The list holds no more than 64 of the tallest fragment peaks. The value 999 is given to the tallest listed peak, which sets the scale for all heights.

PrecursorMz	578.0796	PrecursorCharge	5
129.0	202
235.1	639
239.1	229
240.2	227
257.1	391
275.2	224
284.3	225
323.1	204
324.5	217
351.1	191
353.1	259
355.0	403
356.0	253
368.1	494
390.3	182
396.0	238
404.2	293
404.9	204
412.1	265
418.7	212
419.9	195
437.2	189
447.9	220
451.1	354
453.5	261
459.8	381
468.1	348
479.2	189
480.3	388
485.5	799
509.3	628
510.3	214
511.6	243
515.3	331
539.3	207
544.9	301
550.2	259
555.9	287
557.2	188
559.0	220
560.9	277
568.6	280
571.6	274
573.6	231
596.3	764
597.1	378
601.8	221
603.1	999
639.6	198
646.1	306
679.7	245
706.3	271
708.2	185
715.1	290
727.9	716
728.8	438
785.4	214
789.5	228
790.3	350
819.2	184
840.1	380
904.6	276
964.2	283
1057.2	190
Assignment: VGSHSQPNQQQQLPHQQSSSGHPHQK
Estimated confidence: 0.99
Modified residues: none; Calculated monoisotopic mass: 2885.3666 Da; Matched intensity: 30%; Backbone bonds with an ion: 9 of 25; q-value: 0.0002; Taxon: Drosophila melanogaster; Neutral mass: 2885.362 Da
Fragment ions: 275.2 is y2; 412.1 is y3; 509.3 is y4; 646.1 is y5; 790.3 is y7; 964.2 is y9; 727.9 is y13++; 485.5 is y13+++; 468.1 is b5; 404.2 is b8++; 257.1 is y2-H2O; 353.1 is a4; 129.0 is a2 or y1-H2O; 596.3 is b6 or b11++; 510.3 is y4 iso1

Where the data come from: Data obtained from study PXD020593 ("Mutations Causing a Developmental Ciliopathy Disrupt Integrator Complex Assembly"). The study covers Drosophila melanogaster and Homo sapiens. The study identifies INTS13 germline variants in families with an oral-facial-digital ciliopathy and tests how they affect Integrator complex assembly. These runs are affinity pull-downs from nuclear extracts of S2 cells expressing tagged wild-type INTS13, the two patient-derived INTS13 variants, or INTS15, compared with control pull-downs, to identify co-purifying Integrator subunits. Sample conditions: strain: S2. Digest: trypsin. Acquisition instrument: Orbitrap Fusion. Expect fragment mass errors of up to 0.5 m/z.